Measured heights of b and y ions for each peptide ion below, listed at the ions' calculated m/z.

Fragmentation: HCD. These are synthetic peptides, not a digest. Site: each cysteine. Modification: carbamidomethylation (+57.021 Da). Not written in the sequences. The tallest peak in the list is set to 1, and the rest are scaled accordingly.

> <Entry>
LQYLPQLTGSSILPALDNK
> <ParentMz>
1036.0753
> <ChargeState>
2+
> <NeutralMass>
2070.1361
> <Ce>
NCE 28
mz	I	label
147.113	0.030	y1+
242.150	0.540	b2+
261.156	0.070	y2+
376.183	0.100	y3+
405.213	1.000	b3+
489.267	0.080	y4+
518.297	0.220	b4+
560.304	0.020	y5+
657.357	0.740	y6+
743.409	0.080	b6+
770.441	0.160	y7+
777.430	0.550	y15++
833.972	0.120	y16++
856.493	0.110	b7+
915.504	0.030	y17++
957.540	0.030	b8+
970.557	0.180	y9+
1014.562	0.030	b9+
1057.589	0.390	y10+
1114.610	0.210	y11+
1215.658	0.210	y12+
1301.710	0.020	b12+
1328.742	0.110	y13+
1414.794	0.070	b13+
1553.853	0.640	y15+

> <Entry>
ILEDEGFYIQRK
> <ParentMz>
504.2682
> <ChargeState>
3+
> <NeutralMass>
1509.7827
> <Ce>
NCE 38
mz	I	label
147.113	0.090	y1+
216.140	0.080	y3++
227.175	0.400	b2+
272.682	0.050	y4++
303.214	0.380	y2+
354.214	0.220	y5++
356.218	0.020	b3+
427.748	0.140	y6++
431.272	0.850	y3+
456.259	0.290	y7++
471.245	0.020	b4+
520.780	0.170	y8++
544.357	0.870	y4+
578.293	0.130	y9++
642.815	0.110	y10++
699.357	0.060	y11++
707.420	1.000	y5+
854.488	0.260	y6+
911.510	0.620	y7+
1040.552	0.240	y8+
1155.579	0.270	y9+
1284.622	0.050	y10+

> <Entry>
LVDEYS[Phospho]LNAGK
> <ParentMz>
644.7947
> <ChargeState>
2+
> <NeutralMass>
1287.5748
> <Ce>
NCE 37
mz	I	label
147.113	0.400	y1+
204.134	0.520	y2+
213.160	0.770	b2+
275.171	0.660	y3+
328.187	0.420	b3+
389.214	1.000	y4+
502.298	0.310	y5+
669.297	0.170	y6+
1076.430	0.190	y9+